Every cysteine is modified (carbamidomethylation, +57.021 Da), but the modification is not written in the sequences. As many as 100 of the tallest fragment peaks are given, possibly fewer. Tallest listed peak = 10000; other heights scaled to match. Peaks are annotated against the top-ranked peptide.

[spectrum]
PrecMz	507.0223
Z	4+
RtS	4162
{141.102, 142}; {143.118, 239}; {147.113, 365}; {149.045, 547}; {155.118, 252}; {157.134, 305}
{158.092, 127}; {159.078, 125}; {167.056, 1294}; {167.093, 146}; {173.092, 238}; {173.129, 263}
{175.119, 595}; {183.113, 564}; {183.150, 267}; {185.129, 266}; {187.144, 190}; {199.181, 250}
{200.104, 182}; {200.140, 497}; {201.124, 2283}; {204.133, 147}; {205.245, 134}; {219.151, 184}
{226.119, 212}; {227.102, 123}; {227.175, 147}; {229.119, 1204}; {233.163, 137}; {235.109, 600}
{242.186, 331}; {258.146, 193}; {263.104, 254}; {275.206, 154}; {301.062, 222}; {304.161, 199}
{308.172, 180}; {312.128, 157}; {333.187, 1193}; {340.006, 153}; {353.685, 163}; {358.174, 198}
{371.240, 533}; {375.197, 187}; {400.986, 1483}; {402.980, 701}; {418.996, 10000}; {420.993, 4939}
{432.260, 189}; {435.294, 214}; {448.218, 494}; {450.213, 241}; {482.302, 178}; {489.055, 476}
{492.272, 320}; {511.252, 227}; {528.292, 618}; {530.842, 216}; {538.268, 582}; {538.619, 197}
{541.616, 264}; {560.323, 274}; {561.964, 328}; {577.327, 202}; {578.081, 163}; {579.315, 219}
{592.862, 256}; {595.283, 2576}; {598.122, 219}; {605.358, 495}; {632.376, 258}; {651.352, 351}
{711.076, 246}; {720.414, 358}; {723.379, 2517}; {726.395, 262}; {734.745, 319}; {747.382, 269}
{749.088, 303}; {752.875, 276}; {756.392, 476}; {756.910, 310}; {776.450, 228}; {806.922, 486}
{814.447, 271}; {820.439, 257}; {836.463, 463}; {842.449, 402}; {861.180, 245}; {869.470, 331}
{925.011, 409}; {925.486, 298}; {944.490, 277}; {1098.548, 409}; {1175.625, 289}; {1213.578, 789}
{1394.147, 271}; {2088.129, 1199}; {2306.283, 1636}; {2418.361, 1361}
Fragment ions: 175.119 (y1 +R), 333.187 (y3 +TG), 448.218 (y4 +D), 595.283 (y5 +F), 723.379 (y6 +K), 836.463 (y7 +I), 492.272 (y8 2+ +F), 1098.548 (y9 +D), 1213.578 (y10 +D), 756.392 (y13 2+ +GKI), 806.922 (y14 2+ +T), 842.449 (y15 2+ +A), 561.964 (y15 3+), 229.119 (b2 +ID), 158.092 (y1-NH3), 353.685 (y6-NH3 2+), 747.382 (y13-H2O 2+), 201.124 (a2)
Peptide: IDLATGKIDDFIKFDTGR
Confidence: 99%
Other candidates: none found
Molecular formula: C91H145N23O29; Theoretical neutral mass: 2024.0579 Da; Mass error: +1.1 ppm; Intensity explained: 26%; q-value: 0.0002; Neutral mass: 2024.060 Da; Order not fixed by the main ion series: I1-D2, G6-I8, T16-G17

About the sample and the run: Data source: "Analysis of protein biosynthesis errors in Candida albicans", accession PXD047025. Sample species: Candida albicans. Experimental condition: strain: T0; genotype: wild type; material: cells; medium: YPD; time: exponential phase (OD 1.0-1.5). The enzyme used for digestion was trypsin. Source instrument: Q Exactive.